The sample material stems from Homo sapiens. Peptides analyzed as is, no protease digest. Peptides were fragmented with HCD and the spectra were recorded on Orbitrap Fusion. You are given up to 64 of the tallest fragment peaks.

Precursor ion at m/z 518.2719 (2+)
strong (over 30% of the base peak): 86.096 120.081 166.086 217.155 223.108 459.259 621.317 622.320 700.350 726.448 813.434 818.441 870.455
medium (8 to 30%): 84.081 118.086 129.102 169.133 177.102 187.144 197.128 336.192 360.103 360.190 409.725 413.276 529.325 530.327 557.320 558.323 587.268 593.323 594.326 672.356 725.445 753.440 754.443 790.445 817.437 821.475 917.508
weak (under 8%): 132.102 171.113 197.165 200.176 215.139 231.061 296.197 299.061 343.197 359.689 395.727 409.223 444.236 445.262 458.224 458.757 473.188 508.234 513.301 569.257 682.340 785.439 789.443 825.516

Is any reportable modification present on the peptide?
No reportable modification.

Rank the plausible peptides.
* KVDDEILGF | 99%

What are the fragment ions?
- 84.081: Imm-K-NH3
- 86.096: Imm-L/I
- 120.081: Imm-F
- 166.086: y1
- 200.176: a2
- 223.108: y2
- 336.192: y3
- 343.197: b3
- 360.103: internal-DDE
- 458.224: b4
- 473.188: internal-DDEI
- 569.257: b5-H2O
- 587.268: b5
- 672.356: a6
- 682.340: b6-H2O
- 700.350: b6
- 785.439: a7
- 813.434: b7
- 870.455: b8
Probable co-eluting peptide: RM(ox)FGIPVVV (2+), giving y1 118.086, y2 217.155, y4 413.276, b4 508.234, b5 621.317, b7 817.437